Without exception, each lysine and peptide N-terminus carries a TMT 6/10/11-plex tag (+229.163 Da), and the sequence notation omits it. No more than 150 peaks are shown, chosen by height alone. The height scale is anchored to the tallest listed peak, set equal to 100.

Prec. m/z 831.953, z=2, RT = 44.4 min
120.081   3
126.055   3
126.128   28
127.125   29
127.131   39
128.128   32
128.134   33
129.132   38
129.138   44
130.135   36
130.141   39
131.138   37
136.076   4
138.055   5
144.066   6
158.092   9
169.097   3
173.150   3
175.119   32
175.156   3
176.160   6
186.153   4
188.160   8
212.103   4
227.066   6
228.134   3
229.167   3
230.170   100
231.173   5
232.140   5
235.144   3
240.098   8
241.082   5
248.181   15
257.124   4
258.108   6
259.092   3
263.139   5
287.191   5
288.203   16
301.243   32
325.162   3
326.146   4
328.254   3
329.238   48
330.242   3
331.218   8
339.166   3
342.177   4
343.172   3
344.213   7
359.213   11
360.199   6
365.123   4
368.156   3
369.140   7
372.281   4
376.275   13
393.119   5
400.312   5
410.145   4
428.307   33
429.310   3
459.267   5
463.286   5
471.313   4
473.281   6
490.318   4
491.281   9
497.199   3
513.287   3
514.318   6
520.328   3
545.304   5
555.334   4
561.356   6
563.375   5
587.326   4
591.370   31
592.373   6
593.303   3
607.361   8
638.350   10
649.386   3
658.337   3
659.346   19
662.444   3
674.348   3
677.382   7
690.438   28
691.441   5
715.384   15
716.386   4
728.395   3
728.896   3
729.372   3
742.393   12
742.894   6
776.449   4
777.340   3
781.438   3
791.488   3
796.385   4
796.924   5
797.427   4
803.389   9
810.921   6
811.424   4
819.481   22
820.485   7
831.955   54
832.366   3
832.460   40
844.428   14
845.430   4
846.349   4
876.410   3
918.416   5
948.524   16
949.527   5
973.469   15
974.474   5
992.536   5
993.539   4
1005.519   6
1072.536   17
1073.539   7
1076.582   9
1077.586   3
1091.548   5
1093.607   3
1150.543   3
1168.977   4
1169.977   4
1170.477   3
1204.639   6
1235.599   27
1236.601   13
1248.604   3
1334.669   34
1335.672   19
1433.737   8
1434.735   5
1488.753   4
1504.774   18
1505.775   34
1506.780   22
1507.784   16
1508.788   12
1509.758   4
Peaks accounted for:
175.119 → y1
232.140 → y2
360.199 → y3
459.267 → y4
587.326 → y5
715.384 → y6
844.428 → y7
973.469 → y8
1072.536 → y9
1235.599 → y10
1334.669 → y11
329.238 → b1
428.307 → b2
591.370 → b3
690.438 → b4
819.481 → b5
948.524 → b6
1076.582 → b7
1204.639 → b8
158.092 → y1-NH3
343.172 → y3-NH3
301.243 → a1
400.312 → a2
563.375 → a3
662.444 → a4
791.488 → a5
831.955 → p^2+
228.134 → internal-QV
235.144 → internal-VY-CO
240.098 → internal-EQ-H2O
241.082 → internal-EE-H2O
257.124 → internal-QQ
258.108 → internal-EQ
259.092 → internal-EE
263.139 → internal-VY
136.076 → immonium Y
230.170 → intact tag
126.128 → reporter
127.125 → reporter
127.131 → reporter
128.128 → reporter
128.134 → reporter
129.132 → reporter
129.138 → reporter
130.135 → reporter
130.141 → reporter
131.138 → reporter
231.173 → intact tag M+1
330.242 → b1 M+1
429.310 → b2 M+1
592.373 → b3 M+1
691.441 → b4 M+1
716.386 → y6 M+1
820.485 → b5 M+1
832.460 → p^2+ M+1
845.430 → y7 M+1
949.527 → b6 M+1
974.474 → y8 M+1
1073.539 → y9 M+1
1077.586 → b7 M+1
1236.601 → y10 M+1
1335.672 → y11 M+1
Sequence: VVYVEEQQVQGR - 99%
PTMs: only the fixed ones | Matched intensity: 67% | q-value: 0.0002 | Source protein: Cytoplasmic tRNA 2-thiolation protein 2 (Ctu2, Q9VIV3) | Position in protein: 117-128 | Species: Drosophila melanogaster | Order taken from the database: none

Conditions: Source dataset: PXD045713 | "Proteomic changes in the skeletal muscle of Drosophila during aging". The biological source of the sample is Drosophila melanogaster. Protease: trypsin. Which instrument and fragmentation? Orbitrap Fusion and HCD.